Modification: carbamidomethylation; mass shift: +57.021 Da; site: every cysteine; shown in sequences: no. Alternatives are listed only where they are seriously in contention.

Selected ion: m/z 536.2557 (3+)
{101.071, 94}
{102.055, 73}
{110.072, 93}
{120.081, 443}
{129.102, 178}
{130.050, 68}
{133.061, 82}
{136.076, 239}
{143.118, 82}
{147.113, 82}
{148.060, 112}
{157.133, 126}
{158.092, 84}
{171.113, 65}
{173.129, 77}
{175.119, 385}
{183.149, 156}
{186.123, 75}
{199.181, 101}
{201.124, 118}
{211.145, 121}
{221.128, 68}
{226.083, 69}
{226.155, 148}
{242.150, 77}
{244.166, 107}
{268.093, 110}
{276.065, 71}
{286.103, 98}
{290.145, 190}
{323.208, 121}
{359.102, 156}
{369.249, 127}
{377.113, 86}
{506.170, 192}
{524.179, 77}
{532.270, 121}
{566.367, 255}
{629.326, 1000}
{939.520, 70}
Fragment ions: 175.12 -> y1; 290.15 -> y2; 532.27 -> y4; 629.33 -> y5; 276.07 -> b2; 377.11 -> b3; 524.18 -> b4; 158.09 -> y1-17; 359.10 -> b3-18; 506.17 -> b4-18; 183.15 -> int PL-28; 211.15 -> int PL; 242.15 -> int IQ; 101.07 -> immonium Q; 102.06 -> immonium E; 120.08 -> immonium F
Peptide call: DCTFIQNVPLEDR
Certainty: very strong
Modified residues: only the fixed ones
Calculated monoisotopic mass: 1605.7457 Da
Precursor error: -0.3 ppm
Backbone bonds with an ion: 7 of 12
Organism: Mus musculus
Neutral mass: 1605.745 Da
Cleavage: one end was not made by the enzyme
Order not shown by the fragments: D1-C2, I5-V8, L10-E11

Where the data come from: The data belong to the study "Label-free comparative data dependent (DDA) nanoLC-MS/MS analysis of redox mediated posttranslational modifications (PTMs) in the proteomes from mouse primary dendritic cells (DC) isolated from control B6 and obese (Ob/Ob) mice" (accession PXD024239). organism=Mus musculus. Proteins were digested with trypsin. The mass spectrometer used for acquisition was Q Exactive HF.